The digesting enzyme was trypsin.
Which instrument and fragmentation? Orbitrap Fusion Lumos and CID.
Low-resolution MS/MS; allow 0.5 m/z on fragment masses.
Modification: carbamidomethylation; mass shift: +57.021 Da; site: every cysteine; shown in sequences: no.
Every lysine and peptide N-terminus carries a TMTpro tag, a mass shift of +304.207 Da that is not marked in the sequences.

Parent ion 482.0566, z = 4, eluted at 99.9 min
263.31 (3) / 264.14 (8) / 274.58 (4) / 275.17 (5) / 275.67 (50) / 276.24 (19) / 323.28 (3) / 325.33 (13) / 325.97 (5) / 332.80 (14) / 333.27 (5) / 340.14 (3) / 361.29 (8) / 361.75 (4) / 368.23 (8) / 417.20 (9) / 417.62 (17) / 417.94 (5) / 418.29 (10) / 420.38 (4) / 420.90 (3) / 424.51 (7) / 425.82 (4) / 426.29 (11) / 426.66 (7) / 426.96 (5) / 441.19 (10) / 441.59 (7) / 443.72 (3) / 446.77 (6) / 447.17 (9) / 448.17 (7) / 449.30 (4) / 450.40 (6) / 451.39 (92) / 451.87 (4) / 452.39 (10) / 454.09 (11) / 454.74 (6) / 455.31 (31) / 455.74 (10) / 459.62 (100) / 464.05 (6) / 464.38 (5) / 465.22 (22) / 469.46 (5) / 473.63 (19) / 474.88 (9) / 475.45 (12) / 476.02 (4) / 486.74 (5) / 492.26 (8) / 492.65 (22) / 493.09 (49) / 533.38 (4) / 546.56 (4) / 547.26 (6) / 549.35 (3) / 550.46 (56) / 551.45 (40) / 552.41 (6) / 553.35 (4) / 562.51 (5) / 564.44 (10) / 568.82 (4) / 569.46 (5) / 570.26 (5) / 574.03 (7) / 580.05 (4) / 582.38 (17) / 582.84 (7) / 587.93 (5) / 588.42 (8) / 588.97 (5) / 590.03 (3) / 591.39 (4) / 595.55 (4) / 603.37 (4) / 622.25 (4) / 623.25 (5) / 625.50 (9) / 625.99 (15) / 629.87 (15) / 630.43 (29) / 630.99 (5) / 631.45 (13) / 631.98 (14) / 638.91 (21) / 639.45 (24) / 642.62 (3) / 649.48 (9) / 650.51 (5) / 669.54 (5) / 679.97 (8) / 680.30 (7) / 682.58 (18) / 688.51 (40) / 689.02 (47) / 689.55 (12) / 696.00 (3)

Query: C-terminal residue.
K = lysine.

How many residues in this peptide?
The peptide has 12 residues.

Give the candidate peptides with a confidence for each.
- VFIGNLNTLVVK (99%)

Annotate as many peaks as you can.
451.39 = y1, 550.46 = y2, 582.38 = b8(2+), 638.91 = b9(2+), 649.48 = y3, 650.51 = y3+i